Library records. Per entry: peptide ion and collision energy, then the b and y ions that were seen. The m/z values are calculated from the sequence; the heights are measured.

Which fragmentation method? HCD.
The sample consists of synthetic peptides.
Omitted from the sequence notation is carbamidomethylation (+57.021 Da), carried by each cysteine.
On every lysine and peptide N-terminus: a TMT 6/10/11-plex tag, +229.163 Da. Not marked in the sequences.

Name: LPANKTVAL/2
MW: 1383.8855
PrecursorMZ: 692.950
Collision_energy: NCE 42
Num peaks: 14
132.102 1 y1
203.139 2 y2
343.254 100 b1
440.307 4 b2
491.826 7 b5^2
511.344 5 b3
542.350 14 b6^2
591.884 7 b7^2
625.387 5 b4
627.403 3 b8^2
760.513 4 y5
874.556 5 y6
945.593 3 y7
1042.646 25 y8

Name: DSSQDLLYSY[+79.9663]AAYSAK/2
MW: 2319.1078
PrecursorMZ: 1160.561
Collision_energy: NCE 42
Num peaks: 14
345.197 35 b1
376.276 48 y1
432.229 12 b2
447.313 20 y2
519.261 13 b3
534.345 26 y3
647.320 9 b4
697.408 14 y4
762.347 100 b5
768.445 10 y5
839.482 8 y6
875.431 33 b6
988.515 20 b7
1151.578 6 b8

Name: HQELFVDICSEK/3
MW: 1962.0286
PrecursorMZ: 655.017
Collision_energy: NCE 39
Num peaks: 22
248.147 10 b2^2
312.669 72 b3^2
367.229 21 b1
369.211 100 b4^2
376.276 42 y1
376.694 6 y4^2
442.745 26 b5^2
492.279 4 b6^2
495.288 13 b2
505.318 27 y2
549.793 25 b7^2
592.350 66 y3
624.330 47 b3
737.414 49 b4
752.381 60 y4
865.465 11 y5
884.483 28 b5
980.492 16 y6
983.551 5 b6
1079.560 4 y7
1098.578 29 b7
1211.662 2 b8

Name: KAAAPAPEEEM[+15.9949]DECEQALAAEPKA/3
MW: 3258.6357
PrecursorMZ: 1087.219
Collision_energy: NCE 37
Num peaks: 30
329.736 1 b2^2
365.255 5 b3^2
400.773 10 b4^2
447.313 4 y2
449.300 3 b5^2
484.818 11 b6^2
533.345 1 b7^2
544.366 100 y3
587.428 13 b1
597.866 8 b8^2
658.465 9 b2
662.387 6 b9^2
673.408 16 y4
726.909 8 b10^2
729.502 20 b3
744.445 24 y5
800.539 34 b4
815.482 26 y6
857.940 4 b12^2
897.592 3 b5
922.461 2 b13^2
928.567 14 y7
968.629 22 b6
999.604 8 y8
1066.998 2 b15^2
1127.662 3 y9
1194.725 2 b8
1256.705 1 y10
1323.767 2 b9
1452.810 2 b10

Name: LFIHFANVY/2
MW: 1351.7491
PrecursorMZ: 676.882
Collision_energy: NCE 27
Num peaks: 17
281.150 2 y2
343.254 1 b1
370.736 19 b4^2
395.193 1 y3
432.224 3 y7^2
444.271 17 b5^2
479.789 24 b6^2
490.323 3 b2
536.811 100 b7^2
586.345 71 b8^2
603.407 13 b3
613.298 1 y5
740.466 16 b4
750.357 2 y6
887.534 6 b5
958.571 6 b6
1072.614 1 b7

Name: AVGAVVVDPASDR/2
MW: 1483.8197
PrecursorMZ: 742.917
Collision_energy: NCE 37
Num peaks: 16
175.119 21 y1
290.146 1 y2
301.207 19 b1
377.178 1 y3
400.276 10 b2
457.297 8 b3
528.334 17 b4
545.268 100 y5
627.403 18 b5
726.471 11 b6
825.540 4 b7
858.432 1 y8
940.567 18 b8
957.500 1 y9
1085.559 3 y11
1184.627 2 y12

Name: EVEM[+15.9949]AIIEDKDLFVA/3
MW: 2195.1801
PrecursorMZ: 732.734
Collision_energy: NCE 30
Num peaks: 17
189.123 18 y2
336.192 3 y3
458.281 10 b2
587.324 11 b3
734.359 22 b4
805.396 100 b5
816.950 13 b10^2
874.463 90 b11^2
918.480 51 b6
919.495 15 y14^2
921.561 5 y6
931.005 74 b12^2
1004.539 62 b13^2
1031.564 7 b7
1036.588 6 y7
1165.630 14 y8
1278.714 16 y9

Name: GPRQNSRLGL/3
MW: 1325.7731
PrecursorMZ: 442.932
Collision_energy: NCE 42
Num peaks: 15
132.102 30 y1
189.123 27 y2
270.676 20 b3^2
287.192 100 b1
302.207 3 y3
334.706 7 b4^2
384.244 3 b2
391.727 18 b5^2
435.243 31 b6^2
458.309 5 y4
540.346 12 b3
545.341 22 y5
659.383 25 y6
787.442 17 y7
869.479 5 b6

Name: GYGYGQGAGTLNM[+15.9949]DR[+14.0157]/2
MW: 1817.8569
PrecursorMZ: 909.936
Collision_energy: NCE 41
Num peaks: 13
189.135 100 y1
287.192 48 b1
304.162 19 y2
450.255 28 b2
507.276 43 b3
670.340 41 b4
727.361 23 b5
855.420 29 b6
912.441 29 b7
983.478 16 b8
1040.500 12 b9
1141.548 11 b10
1254.632 6 b11

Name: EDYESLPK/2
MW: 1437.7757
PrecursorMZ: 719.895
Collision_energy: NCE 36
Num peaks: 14
359.213 14 b1
376.276 9 y1
473.328 100 y2
474.240 47 b2
586.413 9 y3
637.303 10 b3
673.445 18 y4
766.346 25 b4
802.487 8 y5
853.378 38 b5
965.551 19 y6
966.462 35 b6
1063.515 2 b7
1080.578 9 y7

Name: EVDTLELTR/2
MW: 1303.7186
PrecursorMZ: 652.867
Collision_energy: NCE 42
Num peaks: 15
175.119 100 y1
276.167 16 y2
359.213 60 b1
389.251 45 y3
458.281 18 b2
518.293 8 y4
573.308 83 b3
631.377 12 y5
674.356 72 b4
732.425 69 y6
787.440 38 b5
847.452 12 y7
916.482 54 b6
946.520 21 y8
1029.567 6 b7

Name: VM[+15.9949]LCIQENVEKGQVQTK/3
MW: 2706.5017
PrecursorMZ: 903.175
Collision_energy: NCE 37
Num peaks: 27
329.239 100 b1
376.276 67 y1
476.274 28 b2
477.323 59 y2
589.358 15 b3
605.382 62 y3
623.898 61 y7^2
688.419 31 y8^2
704.450 39 y4
737.953 19 y9^2
749.389 18 b4
794.975 32 y10^2
832.509 13 y5
859.496 14 y11^2
862.473 13 b5
889.530 64 y6
909.997 7 b11^2
923.525 31 y12^2
980.067 16 y13^2
990.531 8 b6
1002.537 11 b13^2
1060.083 16 y14^2
1116.100 9 b15^2
1116.625 15 y15^2
1119.574 9 b7
1246.788 11 y7
1375.831 9 y8

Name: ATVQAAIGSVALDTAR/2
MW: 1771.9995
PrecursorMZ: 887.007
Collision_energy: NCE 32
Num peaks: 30
175.119 31 y1
246.156 6 y2
301.207 45 b1
347.204 100 y3
402.255 51 b2
462.231 10 y4
501.323 49 b3
575.315 5 y5
629.382 54 b4
646.352 10 y6
700.419 44 b5
745.420 6 y7
771.456 58 b6
832.452 9 y8
884.540 38 b7
889.474 48 y9
941.562 13 b8
1002.558 24 y10
1028.594 12 b9
1073.595 34 y11
1127.662 9 b10
1144.632 40 y12
1198.699 11 b11
1272.691 39 y13
1311.783 5 b12
1371.759 18 y14
1426.810 21 b13
1472.807 26 y15
1527.858 2 b14
1598.895 5 b15

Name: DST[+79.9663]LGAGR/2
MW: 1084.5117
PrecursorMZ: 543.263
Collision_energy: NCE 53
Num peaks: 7
175.119 100 y1
232.140 13 y2
303.178 10 y3
345.197 75 b1
360.199 24 y4
432.229 18 b2
473.283 13 y5